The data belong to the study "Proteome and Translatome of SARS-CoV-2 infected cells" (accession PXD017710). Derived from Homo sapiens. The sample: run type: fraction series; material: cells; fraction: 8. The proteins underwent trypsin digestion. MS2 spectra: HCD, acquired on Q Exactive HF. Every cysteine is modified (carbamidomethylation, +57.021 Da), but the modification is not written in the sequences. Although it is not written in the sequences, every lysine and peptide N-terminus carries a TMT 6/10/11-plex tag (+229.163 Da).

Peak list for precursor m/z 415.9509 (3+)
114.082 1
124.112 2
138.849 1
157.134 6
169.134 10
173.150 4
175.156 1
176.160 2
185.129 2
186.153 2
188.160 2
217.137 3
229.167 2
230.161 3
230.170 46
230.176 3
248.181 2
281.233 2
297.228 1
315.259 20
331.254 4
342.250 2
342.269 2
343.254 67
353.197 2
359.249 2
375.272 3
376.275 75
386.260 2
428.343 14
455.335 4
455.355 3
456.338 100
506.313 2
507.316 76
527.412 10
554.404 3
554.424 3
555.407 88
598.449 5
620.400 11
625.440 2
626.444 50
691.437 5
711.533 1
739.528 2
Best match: LIVALMK
Match confidence: 95%
Chemical formula: C53[13C]8H110N10[15N]2O12S | Calculated mass: 1244.8296 Da | Error: +1.0 ppm | Order taken from the database: none
Fragment annotation:
  157.134 int(AL-CO)
  185.129 int(AL)
  230.170 cleaved tag
  315.259 a1+
  343.254 b1+
  359.249 y1-NH3+
  376.275 y1+
  428.343 a2+
  456.338 b2+
  507.316 y2+
  527.412 a3+
  555.407 b3+
  598.449 a4+
  620.400 y3+
  626.444 b4+
  691.437 y4+
  711.533 a5+
  739.528 b5+